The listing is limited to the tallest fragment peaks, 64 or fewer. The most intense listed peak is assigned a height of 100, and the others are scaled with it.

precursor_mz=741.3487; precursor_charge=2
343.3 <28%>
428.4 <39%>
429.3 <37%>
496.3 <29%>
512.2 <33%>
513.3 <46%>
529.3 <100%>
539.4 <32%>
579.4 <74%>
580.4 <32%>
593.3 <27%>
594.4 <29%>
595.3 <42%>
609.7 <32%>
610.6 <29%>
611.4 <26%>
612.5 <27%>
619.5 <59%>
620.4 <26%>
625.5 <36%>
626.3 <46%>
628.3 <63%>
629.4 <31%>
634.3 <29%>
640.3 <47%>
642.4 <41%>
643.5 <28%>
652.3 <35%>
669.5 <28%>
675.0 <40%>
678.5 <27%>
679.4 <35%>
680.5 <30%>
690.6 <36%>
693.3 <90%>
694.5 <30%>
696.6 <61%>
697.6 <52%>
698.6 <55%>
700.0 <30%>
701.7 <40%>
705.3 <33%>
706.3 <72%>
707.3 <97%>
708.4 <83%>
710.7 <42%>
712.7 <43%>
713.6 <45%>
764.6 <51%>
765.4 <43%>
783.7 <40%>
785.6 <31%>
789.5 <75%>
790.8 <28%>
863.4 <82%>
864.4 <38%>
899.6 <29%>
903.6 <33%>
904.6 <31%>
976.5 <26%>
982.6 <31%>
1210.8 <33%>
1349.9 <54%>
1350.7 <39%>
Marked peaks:
| m/z | ion |
|---|---|
| 343.3 | b4 |
| 579.4 | y5 |
| 580.4 | y5 M+1 |
| 619.5 | b6 |
| 620.4 | b6 M+1 |
| 693.3 | y6 |
| 694.5 | y6 M+1 |
| 764.6 | y7 |
| 789.5 | b8 |
| 863.4 | y8 |
| 864.4 | y8 M+1 |
| 903.6 | b9 |
| 976.5 | y9 |
| 982.6 | b10-H2O |
| 1210.8 | y11 |
Peptide candidates:
1. AAEAYLVANPDAYN (very strong)
Modifications: none; Chemical formula: C66H96N16O23; Monoisotopic mass: 1480.6834 Da; Precursor error: -0.4 ppm; Backbone bonds with an ion: 7 of 13; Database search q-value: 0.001; Order not shown by the fragments: A1-E3, P10-N14

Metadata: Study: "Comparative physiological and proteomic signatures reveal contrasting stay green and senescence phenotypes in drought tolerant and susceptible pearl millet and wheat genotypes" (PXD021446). Organisms in this study: Triticum aestivum and [Pennisetum] glaucum subsp. monodii. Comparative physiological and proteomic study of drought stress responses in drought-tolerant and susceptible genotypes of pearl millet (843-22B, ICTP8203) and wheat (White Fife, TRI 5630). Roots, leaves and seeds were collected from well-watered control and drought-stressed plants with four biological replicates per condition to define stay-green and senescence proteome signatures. Conditions of this sample: extract: total protein, SDS-PAGE pre-fractionated, in-gel tryptic digest. Digestion enzyme: trypsin. Note that the data were acquired on LTQ Orbitrap Elite with CID fragmentation. Expect fragment mass errors of up to 0.5 m/z.